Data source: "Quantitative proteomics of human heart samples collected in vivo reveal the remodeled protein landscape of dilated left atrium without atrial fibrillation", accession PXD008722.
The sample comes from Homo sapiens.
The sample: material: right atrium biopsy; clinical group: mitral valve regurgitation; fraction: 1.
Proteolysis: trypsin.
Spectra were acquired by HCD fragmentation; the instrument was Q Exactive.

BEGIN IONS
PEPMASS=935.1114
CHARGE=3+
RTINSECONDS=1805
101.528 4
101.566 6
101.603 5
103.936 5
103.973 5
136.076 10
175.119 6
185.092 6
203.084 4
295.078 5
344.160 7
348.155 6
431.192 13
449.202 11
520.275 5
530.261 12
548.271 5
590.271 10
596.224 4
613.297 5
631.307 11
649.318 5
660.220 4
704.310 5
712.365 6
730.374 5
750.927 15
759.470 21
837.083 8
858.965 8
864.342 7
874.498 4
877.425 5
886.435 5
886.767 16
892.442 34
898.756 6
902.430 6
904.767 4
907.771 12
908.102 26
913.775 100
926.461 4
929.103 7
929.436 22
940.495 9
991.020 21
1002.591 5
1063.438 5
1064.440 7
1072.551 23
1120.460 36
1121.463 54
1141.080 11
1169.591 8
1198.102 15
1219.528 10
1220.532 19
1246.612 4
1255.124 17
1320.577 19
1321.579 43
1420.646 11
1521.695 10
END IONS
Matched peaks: 136.076: imm(Y), 175.119: y1, 295.078: b2, 596.224: b6-CH4SO, 660.220: b6, 750.927: y13(2+), 759.470: y7, 837.083: y22(3+), 858.965: y15(2+), 874.498: y8, 913.775: precursor-CH4SO(3+), 929.103: precursor-H2O(3+), 929.436: precursor-NH3(3+), 940.495: y16(2+), 991.020: y17(2+), 1002.591: y9, 1072.551: y18(2+), 1141.080: y19(2+), 1169.591: y20(2+), 1198.102: y21(2+), 1246.612: y22-NH3(2+), 1255.124: y22(2+)
Candidate sequences:
  M(ox)M(ox)NGGHYTYSENRVEKDGLILTSR (high, 99%)
Modifications: oxidation on M1 and oxidation on M2
Monoisotopic mass: 2802.3065 Da
Matched intensity: 41%
From protein: Parkinson disease protein 7 (PARK7, Q99497)
Measured neutral mass: 2802.312 Da
Residues whose order the peaks leave open: S10-E11, N12-E15, G18-S23
Probably co-isolated: SPYTVTVGQAC(cam)NPSAC(cam)R [z=2] - 185.092: b2, 348.155: b3, 449.202: b4, 548.271: b5, 590.271: y5, 649.318: b6, 704.310: y6, 864.342: y7, 1063.438: y9, 1120.460: y10, 1219.528: y11, 1320.577: y12